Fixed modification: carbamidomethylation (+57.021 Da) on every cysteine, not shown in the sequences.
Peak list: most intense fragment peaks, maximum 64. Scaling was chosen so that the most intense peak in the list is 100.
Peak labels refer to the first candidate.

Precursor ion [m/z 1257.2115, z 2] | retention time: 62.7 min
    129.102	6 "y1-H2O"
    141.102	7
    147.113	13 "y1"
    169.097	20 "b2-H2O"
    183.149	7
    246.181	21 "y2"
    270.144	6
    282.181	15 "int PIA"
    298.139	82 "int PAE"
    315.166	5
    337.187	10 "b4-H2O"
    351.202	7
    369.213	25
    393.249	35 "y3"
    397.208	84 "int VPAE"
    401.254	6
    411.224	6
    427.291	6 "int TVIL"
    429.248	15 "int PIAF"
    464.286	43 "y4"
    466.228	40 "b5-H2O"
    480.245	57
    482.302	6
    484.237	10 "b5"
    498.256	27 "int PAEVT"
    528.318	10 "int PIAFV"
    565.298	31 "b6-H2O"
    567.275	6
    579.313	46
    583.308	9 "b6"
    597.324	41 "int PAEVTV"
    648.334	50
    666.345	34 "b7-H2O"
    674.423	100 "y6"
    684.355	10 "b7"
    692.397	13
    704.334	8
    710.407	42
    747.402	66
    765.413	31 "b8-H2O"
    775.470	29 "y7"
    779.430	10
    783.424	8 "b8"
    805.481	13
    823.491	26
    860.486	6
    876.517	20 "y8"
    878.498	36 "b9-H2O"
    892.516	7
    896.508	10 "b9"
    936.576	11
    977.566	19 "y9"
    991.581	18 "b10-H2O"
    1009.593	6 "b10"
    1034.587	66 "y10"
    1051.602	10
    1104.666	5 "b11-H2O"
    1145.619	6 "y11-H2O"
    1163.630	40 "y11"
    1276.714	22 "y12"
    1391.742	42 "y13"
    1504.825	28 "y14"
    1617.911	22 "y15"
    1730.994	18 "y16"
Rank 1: SVPAEVTVILLDIEGTTTPIAFVK [0.99]
Modified residues: none
Molecular formula: C116H193N25O36
Precursor error: +1.8 ppm
Matched intensity: 71%
Source protein: Enolase-phosphatase E1 (ENOPH1, Q9UHY7)
Protein positions: 5-28
Taxon: Homo sapiens
Neutral mass: 2512.408 Da
Order not shown by the fragments: S1-E5, P19-I20

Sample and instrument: Species sampled: Homo sapiens. Fragmentation = HCD.